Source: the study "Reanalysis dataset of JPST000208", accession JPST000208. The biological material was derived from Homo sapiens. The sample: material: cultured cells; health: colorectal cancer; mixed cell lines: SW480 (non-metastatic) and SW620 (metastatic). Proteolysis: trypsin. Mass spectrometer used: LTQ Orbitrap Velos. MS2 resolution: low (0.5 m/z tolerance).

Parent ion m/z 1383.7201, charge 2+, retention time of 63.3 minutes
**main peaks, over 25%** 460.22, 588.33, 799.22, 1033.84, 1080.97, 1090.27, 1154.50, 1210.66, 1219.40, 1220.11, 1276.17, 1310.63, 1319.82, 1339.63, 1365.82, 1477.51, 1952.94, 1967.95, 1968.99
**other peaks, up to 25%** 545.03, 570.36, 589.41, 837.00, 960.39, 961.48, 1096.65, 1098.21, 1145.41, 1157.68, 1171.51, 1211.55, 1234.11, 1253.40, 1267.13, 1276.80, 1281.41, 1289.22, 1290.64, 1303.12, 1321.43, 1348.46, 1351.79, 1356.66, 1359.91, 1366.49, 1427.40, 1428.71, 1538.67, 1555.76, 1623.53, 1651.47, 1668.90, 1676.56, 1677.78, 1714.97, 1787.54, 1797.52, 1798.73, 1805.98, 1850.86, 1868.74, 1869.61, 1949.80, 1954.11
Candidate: KSLPEEDVAEIQHAEEFLIKPESK
Match confidence: secure, 99%
Modifications: none
Molecular formula: C123H196N30O42
Theoretical neutral mass: 2765.4123 Da
Intensity explained: 56%
Backbone bonds with an ion: 14 of 23
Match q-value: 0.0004
Neutral mass: 2765.426 Da
Assigned peaks:
460.22 y4
570.36 y5-H2O
588.33 y5
589.41 y5 13C
799.22 b7
961.48 y8
1033.84 b18++
1090.27 b19++ or y9
1154.50 b20++
1219.40 y10 or y21++
1267.13 b22++ or y22-H2O++
1276.17 y22++
1290.64 y11
1310.63 b23++ or y23-H2O++
1319.82 y23++
1339.63 b12
1538.67 y13-NH3
1555.76 y13
1668.90 y14
1676.56 b15
1805.98 b16
1850.86 y16-H2O
1868.74 y16
1869.61 y16 13C
1952.94 b17
1954.11 b17 13C
1967.95 y17
1968.99 y17 13C